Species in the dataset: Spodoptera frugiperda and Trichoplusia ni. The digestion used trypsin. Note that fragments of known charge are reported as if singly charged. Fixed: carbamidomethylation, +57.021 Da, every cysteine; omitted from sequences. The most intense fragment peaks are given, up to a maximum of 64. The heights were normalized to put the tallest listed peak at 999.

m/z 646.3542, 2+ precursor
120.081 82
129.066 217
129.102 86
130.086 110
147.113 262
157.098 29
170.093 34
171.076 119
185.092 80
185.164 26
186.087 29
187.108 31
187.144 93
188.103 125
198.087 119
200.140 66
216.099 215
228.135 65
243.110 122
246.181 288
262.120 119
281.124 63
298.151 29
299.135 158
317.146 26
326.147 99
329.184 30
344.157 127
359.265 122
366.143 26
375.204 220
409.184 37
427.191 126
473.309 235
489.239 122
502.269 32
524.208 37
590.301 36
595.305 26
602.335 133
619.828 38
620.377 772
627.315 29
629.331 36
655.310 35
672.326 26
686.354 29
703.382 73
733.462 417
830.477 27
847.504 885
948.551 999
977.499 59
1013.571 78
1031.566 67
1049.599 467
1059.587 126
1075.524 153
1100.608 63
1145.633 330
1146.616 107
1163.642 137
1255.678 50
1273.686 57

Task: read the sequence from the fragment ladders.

A neutral mass of 1290.694 Da follows from the precursor at m/z 646.3542 with charge 2+.

y series, C-terminal residue first, counted from water plus a proton (19.018):
y1 147.113: +128.095 = K
y2 246.181: +99.068 = V
y3 359.265: +113.084 = L/I
y4 473.309: +114.044 = N
y5 620.377: +147.068 = F
y6 733.462: +113.085 = L/I
y7 847.504: +114.042 = N
y8 948.551: +101.047 = T
y9 1049.599: +101.048 = T
y10 1163.642: +114.043 = N
Remainder from the last y ion to MH+: 128.06 = possibly Q, or A + G

Start at 1.007 (a proton) and follow the b series from the N-terminus:
b 129.066: +128.059 = possibly Q, or A + G
b 243.110: +114.044 = N
b 344.157: +101.047 = T
b 672.326: +328.169 = an unread stretch

So far the sequence reads <128.059>NTTNLFNLVK, with masses in place of the unread parts. Leu and Ile weigh the same, so both are written L.

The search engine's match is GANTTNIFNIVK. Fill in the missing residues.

GA weighs 128.059, for the gap of 128.059.
Total: 1290.693 Da calculated, 1290.694 Da from the precursor.

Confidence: 99%
Ion assignments:
| m/z | ion |
|---|---|
| 120.08 | imm F |
| 129.07 | b2 |
| 129.10 | y1-H2O |
| 130.09 | y1-NH3 |
| 147.11 | y1 |
| 186.09 | int AN |
| 188.10 | int NT-CO |
| 198.09 | int NT-H2O |
| 200.14 | int NI-CO |
| 216.10 | int NT |
| 228.14 | int NI |
| 243.11 | b3 |
| 246.18 | y2 |
| 262.12 | int FN |
| 299.14 | int NTT-H2O |
| 317.15 | int NTT |
| 326.15 | b4-H2O |
| 329.18 | int TNI |
| 344.16 | b4 |
| 359.27 | y3 |
| 375.20 | int NIF |
| 427.19 | b5-H2O |
| 473.31 | y4 |
| 620.38 | y5 |
| 655.31 | b7-NH3 |
| 672.33 | b7 |
| 733.46 | y6 |
| 830.48 | y7-NH3 |
| 847.50 | y7 |
| 948.55 | y8 |
| 1049.60 | y9 |
| 1145.63 | y10-H2O |
| 1146.62 | y10-NH3 |
| 1163.64 | y10 |